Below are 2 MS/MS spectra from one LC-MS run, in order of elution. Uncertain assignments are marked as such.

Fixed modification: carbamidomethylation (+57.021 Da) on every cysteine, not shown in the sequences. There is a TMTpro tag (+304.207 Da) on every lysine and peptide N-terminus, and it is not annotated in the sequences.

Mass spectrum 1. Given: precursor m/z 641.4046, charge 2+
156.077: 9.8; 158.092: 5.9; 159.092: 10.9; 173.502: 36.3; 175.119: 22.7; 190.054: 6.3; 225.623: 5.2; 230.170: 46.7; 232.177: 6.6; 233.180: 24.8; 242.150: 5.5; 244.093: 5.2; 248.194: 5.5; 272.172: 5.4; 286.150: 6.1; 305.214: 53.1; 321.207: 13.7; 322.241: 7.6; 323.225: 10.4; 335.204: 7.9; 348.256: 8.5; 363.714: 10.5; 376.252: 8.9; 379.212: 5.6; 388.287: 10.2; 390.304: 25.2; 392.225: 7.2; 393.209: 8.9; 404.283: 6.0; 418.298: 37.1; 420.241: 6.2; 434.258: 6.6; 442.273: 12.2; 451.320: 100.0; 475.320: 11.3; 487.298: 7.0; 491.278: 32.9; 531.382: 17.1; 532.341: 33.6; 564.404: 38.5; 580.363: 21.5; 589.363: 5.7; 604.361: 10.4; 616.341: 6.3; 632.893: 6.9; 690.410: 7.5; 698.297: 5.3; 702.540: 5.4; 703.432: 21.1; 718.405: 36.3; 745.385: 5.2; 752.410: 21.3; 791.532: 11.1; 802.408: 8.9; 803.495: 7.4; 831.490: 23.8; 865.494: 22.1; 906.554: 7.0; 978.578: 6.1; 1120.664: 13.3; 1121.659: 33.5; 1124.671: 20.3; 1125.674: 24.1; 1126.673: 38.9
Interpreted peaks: none
Best candidate: unknown

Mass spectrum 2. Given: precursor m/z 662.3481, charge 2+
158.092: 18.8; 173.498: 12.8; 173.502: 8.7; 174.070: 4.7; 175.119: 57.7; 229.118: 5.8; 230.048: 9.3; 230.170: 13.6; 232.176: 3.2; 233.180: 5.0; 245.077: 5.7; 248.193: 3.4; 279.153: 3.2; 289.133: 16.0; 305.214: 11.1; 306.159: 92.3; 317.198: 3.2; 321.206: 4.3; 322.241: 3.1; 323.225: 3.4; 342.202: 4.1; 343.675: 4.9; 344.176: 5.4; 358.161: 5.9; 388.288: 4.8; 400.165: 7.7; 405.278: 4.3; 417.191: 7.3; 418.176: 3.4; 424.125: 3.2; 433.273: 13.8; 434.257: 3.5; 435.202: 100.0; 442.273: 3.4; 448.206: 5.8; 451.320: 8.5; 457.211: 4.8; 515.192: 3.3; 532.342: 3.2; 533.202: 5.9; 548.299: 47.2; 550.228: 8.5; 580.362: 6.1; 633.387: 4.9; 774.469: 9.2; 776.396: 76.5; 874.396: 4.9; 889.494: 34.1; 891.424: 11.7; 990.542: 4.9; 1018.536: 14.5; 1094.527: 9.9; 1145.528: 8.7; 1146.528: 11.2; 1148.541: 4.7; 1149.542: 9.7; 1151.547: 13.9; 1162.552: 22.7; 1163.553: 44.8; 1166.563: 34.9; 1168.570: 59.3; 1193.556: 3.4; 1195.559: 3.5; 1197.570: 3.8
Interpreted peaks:
y1	175.119
y2	306.159
y3	435.202
y4	550.228
y6	776.396
y7	891.424
b1	433.273
b2	548.299
b4	774.469
b5	889.494
b6	1018.536
y1-NH3	158.092
y2-NH3	289.133
y3-H2O	417.191
y3-NH3	418.176
y4-NH3	533.202
y7-NH3	874.396
a1	405.278
a3	633.387
a6	990.542
internal DI	229.118
internal DE	245.077
internal DIL	342.202
internal LDE	358.161
tag ion	305.214
Best candidate: QDILDEMR
Conf.: 0.99
Mass error: -0.6 ppm
Cleavages seen: 6 of 7
Taxon: Rattus norvegicus
Order not fixed by the main ion series: none

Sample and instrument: The sample was sourced from Rattus norvegicus. Experimental condition: material: whole brain. The protease used was trypsin. Acquisition details: instrument Orbitrap Fusion, fragmentation HCD.